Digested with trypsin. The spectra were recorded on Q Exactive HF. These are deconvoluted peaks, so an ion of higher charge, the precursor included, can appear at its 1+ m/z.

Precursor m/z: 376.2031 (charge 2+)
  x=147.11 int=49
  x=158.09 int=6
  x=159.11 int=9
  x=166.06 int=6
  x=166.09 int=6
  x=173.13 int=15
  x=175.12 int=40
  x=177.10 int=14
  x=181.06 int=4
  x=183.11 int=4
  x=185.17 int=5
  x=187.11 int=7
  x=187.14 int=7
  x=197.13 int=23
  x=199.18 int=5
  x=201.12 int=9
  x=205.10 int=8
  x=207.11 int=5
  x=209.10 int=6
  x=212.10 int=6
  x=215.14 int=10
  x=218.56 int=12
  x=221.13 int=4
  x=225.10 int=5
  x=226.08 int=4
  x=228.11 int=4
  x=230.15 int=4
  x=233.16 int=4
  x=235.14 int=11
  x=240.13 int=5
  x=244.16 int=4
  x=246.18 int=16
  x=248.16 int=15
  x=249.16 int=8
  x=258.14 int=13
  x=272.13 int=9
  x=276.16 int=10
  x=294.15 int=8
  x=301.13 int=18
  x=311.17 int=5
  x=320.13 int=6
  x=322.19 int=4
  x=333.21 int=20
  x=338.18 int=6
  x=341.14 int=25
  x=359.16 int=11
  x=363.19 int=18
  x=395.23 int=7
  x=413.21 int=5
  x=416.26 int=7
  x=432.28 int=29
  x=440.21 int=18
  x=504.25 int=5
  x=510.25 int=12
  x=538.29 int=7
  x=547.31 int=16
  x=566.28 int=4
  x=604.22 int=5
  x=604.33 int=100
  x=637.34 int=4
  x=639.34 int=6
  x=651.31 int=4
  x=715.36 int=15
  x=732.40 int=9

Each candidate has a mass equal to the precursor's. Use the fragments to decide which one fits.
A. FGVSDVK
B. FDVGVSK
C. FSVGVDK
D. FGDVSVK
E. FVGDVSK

Which one? D, FGDVSVK. Counting the matched b and y ions gives 5 for A, 3 for B, 2 for C, 8 for D and 3 for E.

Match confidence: high, 99%
Peak assignments: 147.11 = y(1); 246.18 = y(2); 333.21 = y(3); 432.28 = y(4); 547.31 = y(5); 604.33 = y(6); 205.10 = b(2); 320.13 = b(3); 177.10 = a(2); 359.16 = internal-GDVS